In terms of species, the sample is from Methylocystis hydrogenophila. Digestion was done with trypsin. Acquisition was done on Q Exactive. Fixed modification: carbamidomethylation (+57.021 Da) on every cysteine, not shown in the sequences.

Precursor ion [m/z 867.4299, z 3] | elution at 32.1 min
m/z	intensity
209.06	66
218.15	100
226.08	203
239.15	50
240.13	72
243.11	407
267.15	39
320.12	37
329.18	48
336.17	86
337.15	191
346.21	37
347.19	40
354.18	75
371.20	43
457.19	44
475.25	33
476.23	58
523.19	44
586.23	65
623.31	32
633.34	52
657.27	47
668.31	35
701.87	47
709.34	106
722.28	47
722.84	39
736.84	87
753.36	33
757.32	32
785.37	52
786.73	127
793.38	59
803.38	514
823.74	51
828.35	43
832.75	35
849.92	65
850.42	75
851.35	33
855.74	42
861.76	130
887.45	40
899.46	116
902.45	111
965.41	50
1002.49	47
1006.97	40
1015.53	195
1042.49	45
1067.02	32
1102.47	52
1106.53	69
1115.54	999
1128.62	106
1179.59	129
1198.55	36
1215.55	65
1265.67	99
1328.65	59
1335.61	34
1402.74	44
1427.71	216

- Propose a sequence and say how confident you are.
  NQKPETEYHAHHILVPTEEEAK
Probability: 99%

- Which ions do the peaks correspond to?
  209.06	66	unassigned
218.15	100	y2
226.08	203	b2-NH3
239.15	50	unassigned
240.13	72	unassigned
243.11	407	b2
267.15	39	unassigned
320.12	37	unassigned
329.18	48	y3-H2O
336.17	86	unassigned
337.15	191	unassigned
346.21	37	unassigned
347.19	40	y3
354.18	75	b3-NH3
371.20	43	b3
457.19	44	internal-PETE
475.25	33	unassigned
476.23	58	y4
523.19	44	unassigned
586.23	65	internal-PTEEE
623.31	32	unassigned
633.34	52	y11++
657.27	47	internal-PTEEEA
668.31	35	b11++
701.87	47	y12++
709.34	106	unassigned
722.28	47	unassigned
722.84	39	unassigned
736.84	87	b12++
753.36	33	unassigned
757.32	32	internal-PETEYH
785.37	52	y7-H2O
786.73	127	y20+++
793.38	59	b13++
803.38	514	y7
823.74	51	unassigned
828.35	43	unassigned
832.75	35	unassigned
849.92	65	b14++
850.42	75	b14++ iso1
851.35	33	unassigned
855.74	42	unassigned
861.76	130	precursor-NH3+++
887.45	40	y15++
899.46	116	b15++
902.45	111	y8
965.41	50	unassigned
1002.49	47	y17++
1006.97	40	unassigned
1015.53	195	y9
1042.49	45	unassigned
1067.02	32	y18++
1102.47	52	unassigned
1106.53	69	y19-H2O++
1115.54	999	y19++
1128.62	106	y10
1179.59	129	y20++
1198.55	36	b10
1215.55	65	unassigned
1265.67	99	y11
1328.65	59	unassigned
1335.61	34	b11
1402.74	44	y12
1427.71	216	unassigned